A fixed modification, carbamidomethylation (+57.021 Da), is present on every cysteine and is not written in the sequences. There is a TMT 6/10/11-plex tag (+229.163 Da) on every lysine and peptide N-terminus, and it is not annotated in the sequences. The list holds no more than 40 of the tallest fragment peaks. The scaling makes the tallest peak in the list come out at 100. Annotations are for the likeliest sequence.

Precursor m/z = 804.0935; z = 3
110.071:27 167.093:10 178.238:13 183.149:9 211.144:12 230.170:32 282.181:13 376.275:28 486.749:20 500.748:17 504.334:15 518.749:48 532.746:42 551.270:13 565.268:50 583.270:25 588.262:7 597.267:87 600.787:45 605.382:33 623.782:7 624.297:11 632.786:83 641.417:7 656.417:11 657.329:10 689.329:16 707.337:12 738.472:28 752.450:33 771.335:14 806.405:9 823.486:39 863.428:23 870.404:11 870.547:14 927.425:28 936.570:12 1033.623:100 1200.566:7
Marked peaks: 110.071 [Imm-H], 183.149 [int. LP-CO], 211.144 [int. LP], 230.170 [cleaved tag], 282.181 [int. ALP], 376.275 [y1], 504.334 [y2], 532.746 [b7++], 588.262 [b8-H2O++], 597.267 [b8++], 605.382 [y3], 623.782 [b9-H2O++], 624.297 [b3], 632.786 [b9++], 689.329 [b10++], 707.337 [b4-CH4SO], 752.450 [y4], 771.335 [b4], 806.405 [b5-CH4SO], 823.486 [y5], 863.428 [b6-CH4SO], 870.404 [b5], 927.425 [b6], 936.570 [y6], 1033.623 [y7], 1200.566 [b9-CH4SO]
Rank 1: FSCM[+15.9949]VGHEALPLAFTQK [0.99]
Theoretical neutral mass: 2409.2591 Da | Mass error: -0.2 ppm | Neutral mass: 2409.259 Da | Stretches of unproven order: F1-C3

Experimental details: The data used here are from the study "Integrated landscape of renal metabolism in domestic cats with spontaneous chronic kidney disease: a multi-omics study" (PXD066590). Sample: Felis catus. Digested with trypsin. The spectra were recorded on Orbitrap Fusion Lumos.